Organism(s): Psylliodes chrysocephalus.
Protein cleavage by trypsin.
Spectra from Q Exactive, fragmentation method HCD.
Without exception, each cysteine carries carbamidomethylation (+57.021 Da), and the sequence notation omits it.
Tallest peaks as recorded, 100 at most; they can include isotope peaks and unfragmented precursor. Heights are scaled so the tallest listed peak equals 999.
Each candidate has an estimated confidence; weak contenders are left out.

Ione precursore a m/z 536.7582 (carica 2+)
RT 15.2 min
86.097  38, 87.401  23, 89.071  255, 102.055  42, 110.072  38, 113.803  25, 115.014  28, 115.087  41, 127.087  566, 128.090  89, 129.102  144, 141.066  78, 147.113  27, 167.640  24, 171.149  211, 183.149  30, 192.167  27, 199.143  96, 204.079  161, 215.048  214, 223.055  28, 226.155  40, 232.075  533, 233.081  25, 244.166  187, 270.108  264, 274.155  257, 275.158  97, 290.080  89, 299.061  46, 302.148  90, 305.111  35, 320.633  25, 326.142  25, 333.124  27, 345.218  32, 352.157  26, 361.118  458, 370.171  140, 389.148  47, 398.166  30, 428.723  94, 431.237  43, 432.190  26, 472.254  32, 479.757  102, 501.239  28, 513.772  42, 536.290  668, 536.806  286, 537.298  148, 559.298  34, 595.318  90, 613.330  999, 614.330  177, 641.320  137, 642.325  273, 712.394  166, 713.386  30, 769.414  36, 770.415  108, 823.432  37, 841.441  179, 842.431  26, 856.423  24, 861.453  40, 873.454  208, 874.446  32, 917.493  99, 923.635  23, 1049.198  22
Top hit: ACEVPGNTPK (prob. 0.99)
Modifications: only the fixed ones; Formula: C44H73N13O16S; Intensity explained: 40%; Source protein: non-specific serine/threonine protein kinase (PSYICH_LOCUS4557, A0A9P0CR31); Organism: Psylliodes chrysocephalus; Observed mass: 1071.502 Da
Assigned peaks: Imm-E at 102.055; y1-18 at 129.102; y1 at 147.113; a2 at 204.079; y2-18 at 226.155; b2 at 232.075; b2 M+1 at 233.081; y2 at 244.166; a3 at 333.124; b3 at 361.118; internal-PGNT at 370.171; internal-CEV at 389.148; y9^2 at 501.239; y6-18 at 595.318; y6 at 613.330; y6 M+1 at 614.330; y7 at 712.394; y8-18 at 823.432; y8 at 841.441